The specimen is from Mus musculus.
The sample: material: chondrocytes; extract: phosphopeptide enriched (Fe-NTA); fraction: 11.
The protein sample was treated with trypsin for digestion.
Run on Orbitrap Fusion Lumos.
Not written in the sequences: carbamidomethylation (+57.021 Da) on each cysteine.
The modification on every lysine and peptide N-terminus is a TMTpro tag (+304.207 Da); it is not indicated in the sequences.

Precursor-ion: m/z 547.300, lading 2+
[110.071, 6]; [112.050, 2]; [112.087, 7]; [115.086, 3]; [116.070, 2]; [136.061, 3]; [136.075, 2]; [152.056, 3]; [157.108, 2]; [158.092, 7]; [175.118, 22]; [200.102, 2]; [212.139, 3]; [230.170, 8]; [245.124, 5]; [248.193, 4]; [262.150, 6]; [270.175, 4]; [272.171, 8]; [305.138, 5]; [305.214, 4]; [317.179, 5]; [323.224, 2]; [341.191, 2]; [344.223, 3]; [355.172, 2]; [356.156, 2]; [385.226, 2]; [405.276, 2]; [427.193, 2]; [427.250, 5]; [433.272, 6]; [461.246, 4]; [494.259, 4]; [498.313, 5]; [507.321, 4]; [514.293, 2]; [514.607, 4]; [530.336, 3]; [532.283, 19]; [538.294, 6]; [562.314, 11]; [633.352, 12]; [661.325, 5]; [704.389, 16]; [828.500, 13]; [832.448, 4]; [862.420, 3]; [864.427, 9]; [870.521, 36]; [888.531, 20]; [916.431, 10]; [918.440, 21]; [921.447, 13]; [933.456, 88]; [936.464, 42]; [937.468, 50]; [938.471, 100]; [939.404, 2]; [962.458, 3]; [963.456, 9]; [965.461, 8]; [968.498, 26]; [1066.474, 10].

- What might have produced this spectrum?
  - QEAAQSR - 99%

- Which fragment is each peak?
  175.118 = y1, 532.283 = y5, 704.389 = b4, 633.352 = b3, 562.314 = b2, 158.092 = y1-17, 112.087 = immonium R-17, 433.272 = b1, 262.150 = y2, 538.294 = p-18^2, 661.325 = y6, 245.124 = y2-17, 305.214 = tag ion, 832.448 = b5, 461.246 = y4, 157.108 = y1-18, 405.276 = a1

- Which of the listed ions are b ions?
  b1, b2, b3, b4 and b5.